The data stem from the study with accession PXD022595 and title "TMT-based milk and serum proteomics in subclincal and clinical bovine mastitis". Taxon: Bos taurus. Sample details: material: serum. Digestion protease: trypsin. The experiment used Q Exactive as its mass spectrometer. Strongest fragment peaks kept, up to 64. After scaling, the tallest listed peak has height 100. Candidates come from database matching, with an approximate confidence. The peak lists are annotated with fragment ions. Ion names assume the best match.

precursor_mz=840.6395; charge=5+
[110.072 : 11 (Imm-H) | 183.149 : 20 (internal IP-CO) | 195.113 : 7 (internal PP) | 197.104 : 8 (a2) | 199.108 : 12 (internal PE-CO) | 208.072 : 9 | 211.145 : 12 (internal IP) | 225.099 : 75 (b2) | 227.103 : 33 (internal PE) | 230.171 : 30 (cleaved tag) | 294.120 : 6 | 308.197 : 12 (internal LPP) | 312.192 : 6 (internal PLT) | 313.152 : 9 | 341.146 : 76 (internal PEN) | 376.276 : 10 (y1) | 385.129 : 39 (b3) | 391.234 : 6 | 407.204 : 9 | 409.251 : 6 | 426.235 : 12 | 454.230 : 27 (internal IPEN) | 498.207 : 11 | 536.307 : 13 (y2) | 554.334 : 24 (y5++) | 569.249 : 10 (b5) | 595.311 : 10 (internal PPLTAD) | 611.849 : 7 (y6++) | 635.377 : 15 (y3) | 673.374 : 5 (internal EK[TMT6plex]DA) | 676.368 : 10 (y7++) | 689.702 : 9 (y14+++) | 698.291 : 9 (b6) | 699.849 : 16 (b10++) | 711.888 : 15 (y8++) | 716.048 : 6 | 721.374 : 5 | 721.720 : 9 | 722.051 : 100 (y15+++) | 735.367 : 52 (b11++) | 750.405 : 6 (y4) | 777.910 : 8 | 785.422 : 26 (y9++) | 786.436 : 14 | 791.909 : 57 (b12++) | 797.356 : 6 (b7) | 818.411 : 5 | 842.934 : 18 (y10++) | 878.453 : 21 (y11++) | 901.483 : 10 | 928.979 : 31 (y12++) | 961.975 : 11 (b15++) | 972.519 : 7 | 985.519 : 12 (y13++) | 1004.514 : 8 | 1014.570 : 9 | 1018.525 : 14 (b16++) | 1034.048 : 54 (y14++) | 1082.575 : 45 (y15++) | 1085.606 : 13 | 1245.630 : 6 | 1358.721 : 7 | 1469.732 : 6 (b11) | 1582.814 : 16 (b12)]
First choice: SHC[Carbamidomethyl]IAEVEK[TMT6plex]DAIPENLPPLTADFAEDK[TMT6plex]DVC[Carbamidomethyl]K[TMT6plex]
Conf.: 99%
Elemental formula: C175[13C]12H299N42[15N]3O59S2
Share of listed intensity explained: 85%
Bond coverage: 24 of 30
Protein match: Albumin (ALB, P02769)
Position in protein: 310-340
Observed mass: 4198.161 Da
Residues whose order the peaks leave open: S1-H2, I4-A5, E8-D10, P13-N15